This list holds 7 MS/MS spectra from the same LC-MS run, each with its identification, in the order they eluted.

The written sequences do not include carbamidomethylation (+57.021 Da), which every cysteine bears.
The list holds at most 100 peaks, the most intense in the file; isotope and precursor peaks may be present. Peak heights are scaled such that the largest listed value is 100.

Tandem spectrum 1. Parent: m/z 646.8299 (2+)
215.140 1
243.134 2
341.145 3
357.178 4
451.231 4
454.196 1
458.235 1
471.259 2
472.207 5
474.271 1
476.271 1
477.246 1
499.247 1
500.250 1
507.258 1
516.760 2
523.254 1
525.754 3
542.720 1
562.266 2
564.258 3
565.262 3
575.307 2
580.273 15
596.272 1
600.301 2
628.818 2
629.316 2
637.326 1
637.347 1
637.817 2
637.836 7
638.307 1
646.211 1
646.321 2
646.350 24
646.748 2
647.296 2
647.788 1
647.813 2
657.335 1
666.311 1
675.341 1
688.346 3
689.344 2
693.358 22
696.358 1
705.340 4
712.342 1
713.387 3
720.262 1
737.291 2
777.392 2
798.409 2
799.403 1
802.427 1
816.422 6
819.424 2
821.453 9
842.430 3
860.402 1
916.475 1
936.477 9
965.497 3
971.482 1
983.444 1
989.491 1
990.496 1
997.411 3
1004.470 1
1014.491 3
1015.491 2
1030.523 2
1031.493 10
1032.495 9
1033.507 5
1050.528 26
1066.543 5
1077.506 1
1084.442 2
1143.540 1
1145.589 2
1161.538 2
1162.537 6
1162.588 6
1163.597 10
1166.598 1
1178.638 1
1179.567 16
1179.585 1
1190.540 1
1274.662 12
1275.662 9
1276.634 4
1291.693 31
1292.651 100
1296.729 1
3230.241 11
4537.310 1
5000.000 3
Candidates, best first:
1) LENDKLEFER (secure)
Chemical formula: C56H89N15O20 | Explained intensity: 49% | Bonds covered: 8 of 9 | Precursor neutral mass: 1291.645 Da
Explained peaks:
y3: 451.231
y4: 580.273
y5: 693.358
y6: 821.453
y7: 936.477
y8: 1050.528
y9: 1179.567
b2: 243.134
b3: 357.178
b4: 472.207
b5: 600.301
b6: 713.387
b7: 842.430
b8: 989.491
y4-18: 562.266
y5-18: 675.341
y8-18(2+): 516.760
y9-18: 1161.538
y9-17: 1162.537
b4-18: 454.196
b6-17: 696.358
b8-18: 971.482
a2: 215.140
parent-18(2+): 637.817
parent-17(2+): 638.307
parent: 1292.651
internal-NDKL: 471.259
b8 13C: 990.496

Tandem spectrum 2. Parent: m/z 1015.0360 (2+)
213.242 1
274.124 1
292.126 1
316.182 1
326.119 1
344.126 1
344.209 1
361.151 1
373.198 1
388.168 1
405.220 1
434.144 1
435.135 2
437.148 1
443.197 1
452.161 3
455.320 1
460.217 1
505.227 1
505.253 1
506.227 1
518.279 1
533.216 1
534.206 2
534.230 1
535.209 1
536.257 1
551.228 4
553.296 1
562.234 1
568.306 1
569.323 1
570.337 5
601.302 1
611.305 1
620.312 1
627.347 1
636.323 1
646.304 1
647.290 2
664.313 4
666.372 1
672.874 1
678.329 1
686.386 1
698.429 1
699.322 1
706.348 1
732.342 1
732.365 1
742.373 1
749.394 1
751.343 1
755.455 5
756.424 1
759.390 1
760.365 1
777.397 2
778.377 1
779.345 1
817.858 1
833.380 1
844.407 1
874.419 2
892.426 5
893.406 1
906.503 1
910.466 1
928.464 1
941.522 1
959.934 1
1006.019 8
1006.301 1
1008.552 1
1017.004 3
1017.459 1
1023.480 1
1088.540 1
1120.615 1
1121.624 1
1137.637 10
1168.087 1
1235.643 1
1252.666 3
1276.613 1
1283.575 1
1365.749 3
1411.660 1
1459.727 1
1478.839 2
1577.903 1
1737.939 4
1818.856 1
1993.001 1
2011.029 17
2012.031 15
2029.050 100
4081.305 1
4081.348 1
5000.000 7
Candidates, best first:
1) QYCVILDPVADGKPQLGR (secure)
Chemical formula: C89H145N25O27S | Explained intensity: 74% | Bonds covered: 10 of 17 | Precursor neutral mass: 2028.057 Da
Explained peaks:
y5: 570.337
y6: 698.429
y7: 755.455
y9: 941.522
y11: 1137.637
y11(2+): 569.323
y12: 1252.666
y13: 1365.749
y14: 1478.839
y15: 1577.903
y16: 1737.939
b3: 452.161
b4: 551.228
b5: 664.313
b6: 777.397
b7: 892.426
b9: 1088.540
b13: 1459.727
y11-17: 1120.615
y12-17: 1235.643
b3-17: 435.135
b4-18: 533.216
b4-17: 534.206
b5-18: 646.304
b5-17: 647.290
b6-18: 759.390
b6-17: 760.365
b7-18: 874.419
parent-18(2+): 1006.019
parent: 2029.050
internal-YCVI: 536.257
internal-PVADGK: 568.306
b4-17 13C: 535.209
y11-17 13C: 1121.624

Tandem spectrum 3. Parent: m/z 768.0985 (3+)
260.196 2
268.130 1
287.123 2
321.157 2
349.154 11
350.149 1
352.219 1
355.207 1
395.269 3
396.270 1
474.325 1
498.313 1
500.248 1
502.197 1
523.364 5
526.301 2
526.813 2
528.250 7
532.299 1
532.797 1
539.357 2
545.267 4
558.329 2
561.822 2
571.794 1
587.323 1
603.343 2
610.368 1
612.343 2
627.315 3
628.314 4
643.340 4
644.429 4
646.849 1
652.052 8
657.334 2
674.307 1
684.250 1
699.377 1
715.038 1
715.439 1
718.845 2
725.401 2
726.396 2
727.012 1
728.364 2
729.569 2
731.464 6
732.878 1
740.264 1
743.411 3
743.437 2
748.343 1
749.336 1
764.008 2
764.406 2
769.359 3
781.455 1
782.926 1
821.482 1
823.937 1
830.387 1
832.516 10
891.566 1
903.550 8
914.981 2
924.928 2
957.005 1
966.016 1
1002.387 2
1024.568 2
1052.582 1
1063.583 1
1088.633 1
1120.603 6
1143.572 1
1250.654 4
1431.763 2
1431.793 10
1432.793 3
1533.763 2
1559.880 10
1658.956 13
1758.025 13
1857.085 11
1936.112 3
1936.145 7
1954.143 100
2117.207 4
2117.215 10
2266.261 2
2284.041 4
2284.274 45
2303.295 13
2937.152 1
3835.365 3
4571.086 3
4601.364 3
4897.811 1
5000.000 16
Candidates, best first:
1) QGYPVVVKPTLGCATSGLTLIK (secure)
Chemical formula: C104H176N26O30S | Explained intensity: 57% | Bonds covered: 15 of 21 | Precursor neutral mass: 2301.274 Da
Explained peaks:
y2: 260.196
y4: 474.325
y6: 644.429
y7: 731.464
y8: 832.516
y9: 903.550
y10: 1063.583
y10(2+): 532.299
y11: 1120.603
y14: 1431.793
y15: 1559.880
y16: 1658.956
y17: 1758.025
y18: 1857.085
y19: 1954.143
y19(3+): 652.052
y20: 2117.207
b3: 349.154
b5: 545.267
b7: 743.411
b18(2+): 914.981
y19-18: 1936.145
b5-17: 528.250
b6-17: 627.315
b7-18: 725.401
b10-17: 1052.582
b10-18(2+): 526.301
b19-17(2+): 957.005
a3: 321.157
internal-PVVVK: 523.364
y14 13C: 1432.793

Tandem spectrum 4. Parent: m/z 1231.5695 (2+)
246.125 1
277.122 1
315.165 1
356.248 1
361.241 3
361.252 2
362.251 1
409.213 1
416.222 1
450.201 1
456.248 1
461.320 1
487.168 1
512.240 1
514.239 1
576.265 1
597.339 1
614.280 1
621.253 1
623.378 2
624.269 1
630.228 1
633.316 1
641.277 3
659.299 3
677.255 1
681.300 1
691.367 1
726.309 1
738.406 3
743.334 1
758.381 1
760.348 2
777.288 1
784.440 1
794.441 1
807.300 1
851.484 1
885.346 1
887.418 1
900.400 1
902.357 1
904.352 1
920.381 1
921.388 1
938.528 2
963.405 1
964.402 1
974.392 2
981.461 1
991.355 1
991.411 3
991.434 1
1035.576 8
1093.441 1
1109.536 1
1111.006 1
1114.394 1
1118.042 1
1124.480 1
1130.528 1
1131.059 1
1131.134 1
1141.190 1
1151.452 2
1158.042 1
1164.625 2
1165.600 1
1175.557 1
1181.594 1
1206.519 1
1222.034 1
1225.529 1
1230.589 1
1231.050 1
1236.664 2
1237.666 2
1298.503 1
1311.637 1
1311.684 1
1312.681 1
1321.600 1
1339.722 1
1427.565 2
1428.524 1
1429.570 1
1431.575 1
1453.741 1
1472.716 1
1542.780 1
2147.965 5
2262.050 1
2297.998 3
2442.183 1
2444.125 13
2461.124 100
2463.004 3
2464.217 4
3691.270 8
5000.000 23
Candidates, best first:
1) NSITNETCACFEPSLDYVTIK (secure)
Chemical formula: C105H164N26O38S2 | Explained intensity: 19% | Bonds covered: 14 of 20 | Precursor neutral mass: 2461.124 Da
Explained peaks:
y3: 361.241
y5: 623.378
y6: 738.406
y7: 851.484
y8: 938.528
y9: 1035.576
y10: 1164.625
y11: 1311.684
y18: 2147.965
b3: 315.165
b4: 416.222
b6: 659.299
b7: 760.348
b8: 920.381
b9: 991.411
b10: 1151.452
b11: 1298.503
b12: 1427.565
b5-18: 512.240
b7-17: 743.334
b8-18: 902.357
b9-17: 974.392
b20-18: 2297.998
internal-PSLDY: 576.265
y11 13C: 1312.681

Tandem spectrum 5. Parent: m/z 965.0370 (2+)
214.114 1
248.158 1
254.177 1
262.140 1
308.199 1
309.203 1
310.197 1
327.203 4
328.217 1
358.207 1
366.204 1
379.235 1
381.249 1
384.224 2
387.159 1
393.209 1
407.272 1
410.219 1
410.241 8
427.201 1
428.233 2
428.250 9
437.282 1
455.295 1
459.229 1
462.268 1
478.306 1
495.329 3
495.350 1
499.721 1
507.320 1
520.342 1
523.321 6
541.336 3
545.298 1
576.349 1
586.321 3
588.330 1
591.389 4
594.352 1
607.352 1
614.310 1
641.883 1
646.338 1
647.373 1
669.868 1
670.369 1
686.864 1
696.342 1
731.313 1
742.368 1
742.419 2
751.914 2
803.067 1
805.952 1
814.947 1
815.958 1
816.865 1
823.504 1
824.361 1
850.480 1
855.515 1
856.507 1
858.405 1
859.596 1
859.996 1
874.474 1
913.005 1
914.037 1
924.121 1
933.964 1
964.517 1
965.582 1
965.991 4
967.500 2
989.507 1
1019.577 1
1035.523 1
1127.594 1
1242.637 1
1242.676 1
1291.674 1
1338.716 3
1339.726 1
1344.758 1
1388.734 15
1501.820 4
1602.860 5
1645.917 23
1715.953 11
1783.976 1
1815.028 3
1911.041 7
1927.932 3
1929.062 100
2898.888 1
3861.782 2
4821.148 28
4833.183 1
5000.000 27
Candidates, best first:
1) NVLTLPICYLRPNIDK (probable)
Chemical formula: C87H145N23O24S | Explained intensity: 53% | Bonds covered: 10 of 15 | Precursor neutral mass: 1928.059 Da
Explained peaks:
y2: 262.140
y5: 586.321
y6: 742.419
y7: 855.515
y10: 1291.674
y10(2+): 646.338
y11: 1388.734
y12: 1501.820
y13: 1602.860
y14: 1715.953
y15: 1815.028
b3: 327.203
b4: 428.250
b5: 541.336
b4-18: 410.241
b5-18: 523.321
parent: 1929.062
Likely co-fragmented peptide: VIAPPLPPTGPLEISNVSK [z=2] - b4 381.249, b5 478.306, b6 591.389, y6 647.373, y16 1645.917

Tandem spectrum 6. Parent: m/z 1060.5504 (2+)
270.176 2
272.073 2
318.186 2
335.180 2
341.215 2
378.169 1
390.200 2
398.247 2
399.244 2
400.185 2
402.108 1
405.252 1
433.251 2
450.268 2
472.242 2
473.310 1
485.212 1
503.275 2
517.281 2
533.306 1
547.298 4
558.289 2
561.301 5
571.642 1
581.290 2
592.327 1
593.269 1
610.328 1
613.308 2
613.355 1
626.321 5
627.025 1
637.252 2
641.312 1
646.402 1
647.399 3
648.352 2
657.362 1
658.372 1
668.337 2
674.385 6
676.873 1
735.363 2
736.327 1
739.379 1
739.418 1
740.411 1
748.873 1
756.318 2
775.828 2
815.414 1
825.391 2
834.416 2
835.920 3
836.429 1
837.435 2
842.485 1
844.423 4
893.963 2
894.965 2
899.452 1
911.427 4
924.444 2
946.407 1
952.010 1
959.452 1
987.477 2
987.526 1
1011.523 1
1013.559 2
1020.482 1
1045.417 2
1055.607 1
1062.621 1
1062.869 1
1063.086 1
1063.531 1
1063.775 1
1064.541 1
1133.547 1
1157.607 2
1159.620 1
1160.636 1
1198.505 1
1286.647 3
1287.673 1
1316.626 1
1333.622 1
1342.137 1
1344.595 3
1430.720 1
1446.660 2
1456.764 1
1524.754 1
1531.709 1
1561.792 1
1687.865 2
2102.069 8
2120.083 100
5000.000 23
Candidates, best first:
1) YGIVQLCEGLTFLHNEVK (probable)
Chemical formula: C96H150N24O28S | Explained intensity: 50% | Bonds covered: 11 of 17 | Precursor neutral mass: 2119.086 Da
Explained peaks:
y5: 626.321
y6: 739.418
y8: 987.526
y10: 1157.607
y11: 1286.647
y14: 1687.865
y14(2+): 844.423
y15(2+): 893.963
b4: 433.251
b5: 561.301
b6: 674.385
b7: 834.416
b9: 1020.482
b10: 1133.547
b17(2+): 987.477
y4-17: 472.242
y14-17(2+): 835.920
b6-17: 657.362
a4: 405.252
a5: 533.306
parent: 2120.083
b6-17 13C: 658.372

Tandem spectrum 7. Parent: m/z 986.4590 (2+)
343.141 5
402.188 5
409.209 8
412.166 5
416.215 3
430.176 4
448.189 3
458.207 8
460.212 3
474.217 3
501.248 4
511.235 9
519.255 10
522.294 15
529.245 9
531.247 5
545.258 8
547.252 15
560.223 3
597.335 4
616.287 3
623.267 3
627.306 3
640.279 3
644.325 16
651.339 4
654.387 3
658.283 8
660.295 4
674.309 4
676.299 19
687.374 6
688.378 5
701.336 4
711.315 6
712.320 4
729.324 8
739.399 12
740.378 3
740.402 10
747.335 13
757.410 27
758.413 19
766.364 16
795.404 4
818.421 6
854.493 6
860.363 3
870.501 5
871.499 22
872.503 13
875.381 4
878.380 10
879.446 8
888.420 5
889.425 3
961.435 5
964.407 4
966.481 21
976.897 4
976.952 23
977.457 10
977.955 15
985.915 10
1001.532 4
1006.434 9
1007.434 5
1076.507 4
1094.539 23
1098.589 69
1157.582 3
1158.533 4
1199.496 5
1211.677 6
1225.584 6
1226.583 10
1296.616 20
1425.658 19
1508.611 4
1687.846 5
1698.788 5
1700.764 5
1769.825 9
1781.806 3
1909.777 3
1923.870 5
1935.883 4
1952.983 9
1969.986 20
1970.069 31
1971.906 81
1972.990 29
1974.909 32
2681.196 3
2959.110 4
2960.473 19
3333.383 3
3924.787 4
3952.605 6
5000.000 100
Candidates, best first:
1) MAASSVEAMQSIDELFDK (secure)
Chemical formula: C83H134N20O31S2 | Explained intensity: 32% | Bonds covered: 13 of 17 | Precursor neutral mass: 1970.903 Da
Explained peaks:
y3: 409.209
y4: 522.294
y5: 651.339
y6: 766.364
y7: 879.446
y8: 966.481
y9: 1094.539
y10: 1225.584
y11: 1296.616
y12: 1425.658
y15: 1698.788
y16: 1769.825
b5: 448.189
b6: 547.252
b7: 676.299
b8: 747.335
b9: 878.380
b10: 1006.434
b4-18: 343.141
b5-18: 430.176
b6-18: 529.245
b7-18: 658.283
b8-18: 729.324
b9-18: 860.363
parent: 1971.906
b10 13C: 1007.434

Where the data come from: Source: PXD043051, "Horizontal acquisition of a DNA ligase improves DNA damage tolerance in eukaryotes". The sample was taken from Adineta vaga. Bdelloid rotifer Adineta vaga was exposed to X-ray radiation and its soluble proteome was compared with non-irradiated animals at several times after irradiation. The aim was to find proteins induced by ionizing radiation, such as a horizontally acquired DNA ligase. The sample: material: whole animal soluble protein extract. Enzymatic digestion was performed using trypsin. Instrument | timsTOF Pro.